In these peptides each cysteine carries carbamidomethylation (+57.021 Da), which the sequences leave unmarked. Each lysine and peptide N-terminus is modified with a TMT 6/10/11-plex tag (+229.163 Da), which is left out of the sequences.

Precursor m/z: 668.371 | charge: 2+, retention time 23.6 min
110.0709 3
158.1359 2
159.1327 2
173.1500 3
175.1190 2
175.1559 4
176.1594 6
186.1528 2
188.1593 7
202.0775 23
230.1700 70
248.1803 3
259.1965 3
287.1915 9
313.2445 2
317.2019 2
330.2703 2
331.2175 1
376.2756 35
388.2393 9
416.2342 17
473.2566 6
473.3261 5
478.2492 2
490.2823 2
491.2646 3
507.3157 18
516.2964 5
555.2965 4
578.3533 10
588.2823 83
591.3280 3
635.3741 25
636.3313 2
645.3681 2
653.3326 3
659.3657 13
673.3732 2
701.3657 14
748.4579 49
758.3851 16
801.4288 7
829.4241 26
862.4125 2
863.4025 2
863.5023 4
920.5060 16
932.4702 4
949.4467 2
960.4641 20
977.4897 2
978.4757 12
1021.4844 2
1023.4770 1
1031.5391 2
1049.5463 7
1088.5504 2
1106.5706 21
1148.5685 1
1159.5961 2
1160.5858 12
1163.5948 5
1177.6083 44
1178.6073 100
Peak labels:
  376.28 y1
  507.32 y2
  578.35 y3
  635.37 y4
  748.46 y5
  920.51 y7
  1049.55 y8
  287.19 b1
  416.23 b2
  473.26 b3
  588.28 b4
  701.37 b5
  758.39 b6
  829.42 b7
  960.46 b8
  1031.54 y8-H2O
  259.20 a1
  388.24 a2
  673.37 a5
  801.43 a7
  932.47 a8
  659.37 precursor-H2O²⁺
  230.17 whole tag
Likeliest peptide: GEGDLGAMK
Reliability: confident, 99%
Runners-up: none in contention
Mods: only the fixed ones
Monoisotopic mass: 1334.7270 Da
From protein: Threonine--tRNA ligase (thrS, A0A411DN11)

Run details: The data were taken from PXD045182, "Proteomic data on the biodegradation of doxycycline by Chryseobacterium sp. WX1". Sample from Chryseobacterium sp. P567. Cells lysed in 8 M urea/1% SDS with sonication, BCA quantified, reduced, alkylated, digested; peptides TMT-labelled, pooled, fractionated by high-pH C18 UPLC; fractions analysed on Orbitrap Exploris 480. Experimental condition: strain: WX1; material: cells; time: 24 h; medium: doxycycline degradation medium. The sample was digested using trypsin. Fragmentation was carried out by HCD, with Orbitrap Exploris 480 as the instrument.